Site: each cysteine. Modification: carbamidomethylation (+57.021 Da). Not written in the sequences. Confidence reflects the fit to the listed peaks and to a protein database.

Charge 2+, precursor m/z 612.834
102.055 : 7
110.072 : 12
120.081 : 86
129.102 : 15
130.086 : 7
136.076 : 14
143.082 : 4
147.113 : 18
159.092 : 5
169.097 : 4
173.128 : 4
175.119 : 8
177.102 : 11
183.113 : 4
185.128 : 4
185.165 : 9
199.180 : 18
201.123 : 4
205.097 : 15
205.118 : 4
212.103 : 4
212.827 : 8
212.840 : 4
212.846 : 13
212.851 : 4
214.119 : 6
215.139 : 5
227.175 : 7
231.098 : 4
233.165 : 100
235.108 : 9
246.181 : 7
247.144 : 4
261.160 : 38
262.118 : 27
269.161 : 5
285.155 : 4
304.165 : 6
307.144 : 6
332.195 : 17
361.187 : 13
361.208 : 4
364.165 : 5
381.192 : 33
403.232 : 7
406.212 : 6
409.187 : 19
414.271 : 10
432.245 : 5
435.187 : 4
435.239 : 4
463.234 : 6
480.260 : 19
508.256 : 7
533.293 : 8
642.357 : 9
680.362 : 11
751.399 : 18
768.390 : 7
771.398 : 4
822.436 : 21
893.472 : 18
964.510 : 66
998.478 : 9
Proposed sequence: FIAAAAFTADVK (prob. 0.99)
Mods: none
Chemical formula: C58H89N13O16
Calculated monoisotopic mass: 1223.6550 Da
Bonds covered: 10 of 11
Measured neutral mass: 1223.653 Da
Order not shown by the fragments: F1-I2
Labelled peaks: 120.08 = imm F | 129.10 = y1-H2O | 130.09 = y1-NH3 | 143.08 = int(AA) | 147.11 = y1 | 185.13 = int(IA) | 214.12 = int(AAA) | 233.17 = a2 | 246.18 = y2 | 261.16 = b2 | 285.16 = int(AAAA) | 332.20 = b3 | 361.19 = int(AAAF) | 361.21 = y3 | 403.23 = b4 | 432.25 = y4 | 435.19 = int(FTAD) | 533.29 = y5 | 680.36 = y6 | 751.40 = y7 | 822.44 = y8 | 893.47 = y9 | 964.51 = y10

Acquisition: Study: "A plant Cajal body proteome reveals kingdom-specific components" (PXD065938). Species: Nicotiana benthamiana. Sample details: material: leaf; extract: streptavidin-enriched biotinylated proteins; treatment: biotin labelling; method: Q Exactive HF, top7; pooled peak list. Digestion: trypsin. Fragments with a clear isotope pattern were recalculated as singly charged ions.